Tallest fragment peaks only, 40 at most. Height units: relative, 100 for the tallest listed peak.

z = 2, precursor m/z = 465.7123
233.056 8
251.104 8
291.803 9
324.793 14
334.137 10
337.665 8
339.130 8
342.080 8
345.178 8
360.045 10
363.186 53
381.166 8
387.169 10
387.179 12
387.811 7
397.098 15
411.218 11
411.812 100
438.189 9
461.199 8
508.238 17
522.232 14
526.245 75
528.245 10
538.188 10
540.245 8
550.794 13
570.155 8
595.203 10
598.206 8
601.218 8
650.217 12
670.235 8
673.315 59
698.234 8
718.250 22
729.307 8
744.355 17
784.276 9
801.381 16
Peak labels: y3 at 363.19, y4 at 526.25, y5 at 673.32, y6 at 744.36, y7 at 801.38, y3-H2O at 345.18, y4-H2O at 508.24, b4-H2O at 387.17
Likeliest peptide: EGAFYSEK - 99%
PTMs: none | Elemental formula: C42H59N9O15 | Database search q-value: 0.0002 | Source protein: Acid sphingomyelinase-like phosphodiesterase (SMPDL3B, A6QQN6) | Position in protein: 172-179 | Neutral mass: 929.410 Da

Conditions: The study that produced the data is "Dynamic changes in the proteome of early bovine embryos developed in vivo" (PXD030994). Taxon: Bos taurus. The protease used was trypsin. Instrument used: timsTOF Pro.